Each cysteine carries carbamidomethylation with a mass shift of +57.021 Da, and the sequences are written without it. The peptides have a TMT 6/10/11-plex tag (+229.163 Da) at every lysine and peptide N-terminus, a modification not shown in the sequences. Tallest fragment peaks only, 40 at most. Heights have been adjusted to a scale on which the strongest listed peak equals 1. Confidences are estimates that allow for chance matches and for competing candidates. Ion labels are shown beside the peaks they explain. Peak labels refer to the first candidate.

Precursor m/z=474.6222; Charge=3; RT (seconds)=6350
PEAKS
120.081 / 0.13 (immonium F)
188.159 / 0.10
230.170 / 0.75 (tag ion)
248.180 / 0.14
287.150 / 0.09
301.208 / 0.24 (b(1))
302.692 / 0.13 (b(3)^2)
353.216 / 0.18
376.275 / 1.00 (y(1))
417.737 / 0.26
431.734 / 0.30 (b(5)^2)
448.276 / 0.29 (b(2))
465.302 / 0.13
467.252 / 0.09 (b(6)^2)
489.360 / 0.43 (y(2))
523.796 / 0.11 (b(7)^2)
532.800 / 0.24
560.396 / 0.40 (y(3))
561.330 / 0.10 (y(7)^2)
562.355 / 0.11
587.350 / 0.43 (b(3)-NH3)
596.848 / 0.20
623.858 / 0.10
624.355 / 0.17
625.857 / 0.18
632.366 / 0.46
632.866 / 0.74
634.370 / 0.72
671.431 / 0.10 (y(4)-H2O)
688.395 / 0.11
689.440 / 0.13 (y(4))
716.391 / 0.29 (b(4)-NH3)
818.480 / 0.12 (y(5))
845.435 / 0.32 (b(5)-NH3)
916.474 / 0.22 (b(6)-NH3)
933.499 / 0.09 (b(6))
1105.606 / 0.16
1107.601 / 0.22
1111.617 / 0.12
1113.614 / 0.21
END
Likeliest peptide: AFREEAIK 99%
Calculated mass: 1420.8444 Da
Precursor mass error: +0.3 ppm
Matched intensity: 55%
Species: Homo sapiens
Observed mass: 1420.845 Da
Residues whose order the peaks leave open: none

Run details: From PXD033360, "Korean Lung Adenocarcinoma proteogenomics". Taxonomy: Homo sapiens. The sample: material: lung tissue; clinical group: never-smoker lung adenocarcinoma without EGFR or ALK alteration; extract: tryptic peptides, high-pH reversed-phase fraction, global proteome; fraction: 19. Digestion: trypsin. Mass spectrometer Q Exactive, fragmentation HCD.